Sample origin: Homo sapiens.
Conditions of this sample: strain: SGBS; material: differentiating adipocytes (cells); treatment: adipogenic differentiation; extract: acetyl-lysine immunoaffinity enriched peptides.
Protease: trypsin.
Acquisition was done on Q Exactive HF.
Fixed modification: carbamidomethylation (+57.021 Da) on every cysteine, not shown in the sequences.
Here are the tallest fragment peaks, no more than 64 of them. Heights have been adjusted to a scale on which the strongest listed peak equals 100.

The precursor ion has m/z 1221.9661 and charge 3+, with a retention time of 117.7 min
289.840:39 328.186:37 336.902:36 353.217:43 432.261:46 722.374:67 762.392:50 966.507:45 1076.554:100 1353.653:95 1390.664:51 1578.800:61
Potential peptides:
1. ALEQGHTVAM(+15.99)WIPGVVPLSSLAQWGASVAMQAVSR - 0.60
Precursor neutral mass: 3662.876 Da
Peak assignments:
- internal-PGVV, 353.217
- y4, 432.261
- y14-H2O(2+), 722.374
- y7, 762.392
- y11, 1076.554
- b12, 1353.653
- y13, 1390.664